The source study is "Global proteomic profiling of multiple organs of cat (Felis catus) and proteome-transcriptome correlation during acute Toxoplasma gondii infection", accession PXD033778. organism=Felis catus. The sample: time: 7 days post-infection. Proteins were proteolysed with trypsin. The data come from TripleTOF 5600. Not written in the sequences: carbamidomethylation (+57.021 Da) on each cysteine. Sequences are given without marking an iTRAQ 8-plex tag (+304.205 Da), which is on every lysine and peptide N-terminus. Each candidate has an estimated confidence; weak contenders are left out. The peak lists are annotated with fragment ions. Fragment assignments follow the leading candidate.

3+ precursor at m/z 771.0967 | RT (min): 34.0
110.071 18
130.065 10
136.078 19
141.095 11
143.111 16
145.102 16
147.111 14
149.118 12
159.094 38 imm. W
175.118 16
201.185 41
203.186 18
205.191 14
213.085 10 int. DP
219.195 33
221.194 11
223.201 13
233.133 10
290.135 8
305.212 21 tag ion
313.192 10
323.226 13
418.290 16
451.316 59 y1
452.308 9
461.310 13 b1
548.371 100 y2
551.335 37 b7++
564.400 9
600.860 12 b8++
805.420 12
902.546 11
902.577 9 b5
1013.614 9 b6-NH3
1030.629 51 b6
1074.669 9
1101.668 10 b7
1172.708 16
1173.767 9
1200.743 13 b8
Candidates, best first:
#1 RINTLQAVWMMDPK | high
Elemental formula: C89[13C]14H171N27[15N]2O26S2; Calculated mass: 2310.2802 Da; Share of listed intensity explained: 49%; Protein match: Histidine kinase/HSP90-like ATPase domain-containing protein (TRAP1, A0ABI7WSF0); Location: 305-318; Organism: Felis catus; Observed mass: 2310.268 Da